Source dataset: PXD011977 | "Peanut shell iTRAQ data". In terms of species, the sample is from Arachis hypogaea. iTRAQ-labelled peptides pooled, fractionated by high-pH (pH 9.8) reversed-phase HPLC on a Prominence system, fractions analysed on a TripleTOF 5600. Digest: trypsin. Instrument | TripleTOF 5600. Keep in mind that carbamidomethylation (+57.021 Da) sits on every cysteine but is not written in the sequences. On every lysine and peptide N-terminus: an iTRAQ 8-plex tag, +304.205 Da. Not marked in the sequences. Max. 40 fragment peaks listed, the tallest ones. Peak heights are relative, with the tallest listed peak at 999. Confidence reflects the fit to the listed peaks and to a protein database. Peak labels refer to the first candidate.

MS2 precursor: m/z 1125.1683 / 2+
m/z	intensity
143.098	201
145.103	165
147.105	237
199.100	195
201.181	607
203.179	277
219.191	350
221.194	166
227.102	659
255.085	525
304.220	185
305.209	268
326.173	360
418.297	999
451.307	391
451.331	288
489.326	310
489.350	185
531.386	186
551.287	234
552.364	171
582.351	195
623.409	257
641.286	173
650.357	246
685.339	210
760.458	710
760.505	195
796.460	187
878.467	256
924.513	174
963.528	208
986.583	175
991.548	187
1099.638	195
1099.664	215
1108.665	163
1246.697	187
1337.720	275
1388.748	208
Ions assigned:
  418.30 b1
  489.33 b2
  552.36 y2
  623.41 y3
Best match: LAWSTLFENFLATK, probability 90%
PTMs: only the fixed ones | Chemical formula: C93[13C]14H165N23[15N]2O27 | Mass error: +22.4 ppm | Matched intensity: 15% | Backbone bonds with an ion: 4 of 13 | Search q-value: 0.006 | Protein match: 2-oxoglutarate dehydrogenase, mitochondrial (Ahy_A04g017206, A0A445DAD3) | Protein's organism: Arachis hypogaea | Order taken from the database: W3-L11, T13-K14